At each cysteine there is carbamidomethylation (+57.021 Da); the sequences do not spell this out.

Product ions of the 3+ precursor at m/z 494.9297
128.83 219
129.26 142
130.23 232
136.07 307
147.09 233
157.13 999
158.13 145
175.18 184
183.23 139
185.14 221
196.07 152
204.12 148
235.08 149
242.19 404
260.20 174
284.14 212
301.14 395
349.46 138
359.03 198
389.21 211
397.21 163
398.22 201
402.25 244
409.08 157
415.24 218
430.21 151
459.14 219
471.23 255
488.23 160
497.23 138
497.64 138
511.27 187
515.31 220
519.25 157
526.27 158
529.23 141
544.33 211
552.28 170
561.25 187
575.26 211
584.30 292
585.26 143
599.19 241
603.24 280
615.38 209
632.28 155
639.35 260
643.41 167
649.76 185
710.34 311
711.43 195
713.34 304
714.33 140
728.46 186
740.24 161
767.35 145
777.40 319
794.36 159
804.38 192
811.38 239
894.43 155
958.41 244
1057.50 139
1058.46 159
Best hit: ALGAIVM[+15.9949]TASHNPGK
Estimated confidence: confident
Mods: oxidation on M7
Monoisotopic mass: 1481.7660 Da
Mass error: +0.8 ppm
Matched intensity: 37%
Bond coverage: 12 of 14
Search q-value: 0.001
Protein: phosphoglucomutase (alpha-D-glucose-1,6-bisphosphate-dependent) (Tery_0970, Q117H1)
Observed mass: 1481.767 Da
Fragment matches:
157.13	a2
242.19	b3
301.14	y3
710.34	y7
639.35	y6
958.41	y9
811.38	y8
147.09	y1
185.14	b2
415.24	y4
284.14	y3-NH3
398.22	y4-NH3 or a5
649.76	y13²⁺
552.28	y5
397.21	y4-H2O or y8-H2O²⁺
794.36	y8-NH3
204.12	y2
529.23	y10²⁺
1057.50	y10

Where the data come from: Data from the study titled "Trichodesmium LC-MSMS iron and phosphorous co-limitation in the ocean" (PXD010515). Material from Trichodesmium erythraeum IMS101 was analysed. The sample: strain: IMS101. Digestion of the proteins employed trypsin. Instrument used: Orbitrap Fusion. The fragment scans are low resolution (about ±0.5 m/z).